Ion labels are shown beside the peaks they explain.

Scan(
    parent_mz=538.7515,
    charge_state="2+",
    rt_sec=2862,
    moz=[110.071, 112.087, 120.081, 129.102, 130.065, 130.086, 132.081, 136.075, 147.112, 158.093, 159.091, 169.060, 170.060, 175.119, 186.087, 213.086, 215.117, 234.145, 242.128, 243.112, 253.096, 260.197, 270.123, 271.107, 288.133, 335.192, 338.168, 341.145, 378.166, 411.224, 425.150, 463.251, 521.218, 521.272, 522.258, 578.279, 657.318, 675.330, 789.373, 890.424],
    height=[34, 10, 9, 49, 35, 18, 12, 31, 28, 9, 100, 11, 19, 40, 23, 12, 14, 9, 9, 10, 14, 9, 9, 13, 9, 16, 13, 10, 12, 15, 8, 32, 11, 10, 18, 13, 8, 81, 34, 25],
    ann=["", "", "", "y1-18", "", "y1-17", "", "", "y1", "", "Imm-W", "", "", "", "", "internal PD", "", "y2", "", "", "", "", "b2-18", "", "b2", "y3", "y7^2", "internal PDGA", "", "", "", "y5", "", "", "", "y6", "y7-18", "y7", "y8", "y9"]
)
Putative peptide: WTNPDGATSK - 99%
Modified residues: none; Formula: C46H69N13O17; Calculated mass: 1075.4934 Da; Mass error: -4.6 ppm; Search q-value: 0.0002; Organism: Mus musculus

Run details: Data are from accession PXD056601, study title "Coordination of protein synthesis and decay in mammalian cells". Material from Mus musculus was analysed. Proteolysis: trypsin. MS2 spectra: HCD, acquired on Orbitrap Exploris 480.